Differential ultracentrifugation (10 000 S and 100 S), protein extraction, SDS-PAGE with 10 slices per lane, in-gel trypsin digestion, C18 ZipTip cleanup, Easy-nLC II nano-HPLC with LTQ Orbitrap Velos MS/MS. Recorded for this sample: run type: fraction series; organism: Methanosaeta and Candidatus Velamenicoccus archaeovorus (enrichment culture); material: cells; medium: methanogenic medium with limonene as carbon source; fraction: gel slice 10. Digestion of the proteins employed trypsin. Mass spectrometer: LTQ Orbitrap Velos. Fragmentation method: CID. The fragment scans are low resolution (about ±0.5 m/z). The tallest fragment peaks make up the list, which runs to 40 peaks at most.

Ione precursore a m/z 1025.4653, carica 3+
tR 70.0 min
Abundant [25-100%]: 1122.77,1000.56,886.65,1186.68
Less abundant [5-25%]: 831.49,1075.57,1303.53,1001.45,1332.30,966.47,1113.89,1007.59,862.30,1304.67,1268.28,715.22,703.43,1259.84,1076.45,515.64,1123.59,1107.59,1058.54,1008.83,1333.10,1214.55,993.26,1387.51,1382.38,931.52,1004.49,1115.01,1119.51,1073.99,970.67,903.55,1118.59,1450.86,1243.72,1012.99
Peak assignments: [(715.22, "y5"), (862.30, "y6 +F"), (515.64, "y8 2+ +PA"), (1387.51, "y11 +ENN"), (886.65, "y15 2+"), (1000.56, "y17 2+ +PM"), (1073.99, "y18 2+ +F"), (1122.77, "y19 2+ +P"), (1186.68, "y20 2+ +Q"), (1268.28, "y21 2+ +Y"), (1332.30, "y22 2+ +Q"), (703.43, "b6"), (831.49, "b7 +Q"), (1075.57, "b9 +PF"), (1303.53, "b11 +PM"), (1450.86, "b25 2+"), (1058.54, "b9-NH3"), (1076.45, "b9 iso1"), (1304.67, "b11 iso1")]
ID: NVVVQYQPFPMPSSLENNPAFMM[Oxidation]DM[Oxidation]R
Reliability: unlikely
Runners-up: NVVVQYQPFPMPSSLENNPAFM[Oxidation]M[Oxidation]DMR, unlikely; NVVVQYQPFPMPSSLENNPAFM[Oxidation]MDM[Oxidation]R, unlikely
Positional isomers that this scan does not fully resolve.
Observed mass: 3073.374 Da